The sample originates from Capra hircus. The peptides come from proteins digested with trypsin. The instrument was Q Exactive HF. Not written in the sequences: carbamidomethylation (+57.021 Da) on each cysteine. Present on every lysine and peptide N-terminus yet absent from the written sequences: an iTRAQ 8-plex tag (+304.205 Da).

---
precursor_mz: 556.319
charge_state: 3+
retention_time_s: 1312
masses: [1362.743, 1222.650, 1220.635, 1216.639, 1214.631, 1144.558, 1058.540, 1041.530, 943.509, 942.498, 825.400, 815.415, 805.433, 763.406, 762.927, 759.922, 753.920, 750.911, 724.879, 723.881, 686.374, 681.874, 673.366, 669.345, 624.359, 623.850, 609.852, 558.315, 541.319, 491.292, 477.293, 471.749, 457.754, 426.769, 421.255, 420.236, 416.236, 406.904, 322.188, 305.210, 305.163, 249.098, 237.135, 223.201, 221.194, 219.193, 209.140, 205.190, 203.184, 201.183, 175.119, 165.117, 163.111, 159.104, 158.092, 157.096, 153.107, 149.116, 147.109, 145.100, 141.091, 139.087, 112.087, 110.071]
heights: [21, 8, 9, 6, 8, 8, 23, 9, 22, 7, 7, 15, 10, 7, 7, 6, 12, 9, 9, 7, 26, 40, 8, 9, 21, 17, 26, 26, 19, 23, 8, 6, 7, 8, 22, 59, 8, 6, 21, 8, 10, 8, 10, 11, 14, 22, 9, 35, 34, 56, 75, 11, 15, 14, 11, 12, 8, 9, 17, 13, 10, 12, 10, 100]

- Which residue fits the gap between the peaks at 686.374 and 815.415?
  A gap of 129.041 fits glutamate (E), residue mass 129.043.

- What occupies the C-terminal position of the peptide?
  That is arginine (R).

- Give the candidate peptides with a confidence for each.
  DKEQHVFR (0.99)

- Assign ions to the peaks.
  110.071 is imm. H, 112.087 is imm. R-NH3, 158.092 is y1-NH3, 175.119 is y1, 209.140 is int. HV-CO, 237.135 is int. HV, 305.163 is y2-NH3, 305.210 is whole tag, 322.188 is y2, 420.236 is b1, 421.255 is y3, 426.769 is b2++, 491.292 is b3++, 558.315 is y4, 623.850 is b5++, 624.359 is y7++, 669.345 is y5-NH3, 686.374 is y5, 815.415 is y6

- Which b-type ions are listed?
  b1, b2, b3 and b5.

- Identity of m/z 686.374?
  Peak m/z 686.374 -> y5: the last 5 residues (QHVFR), charge 1+.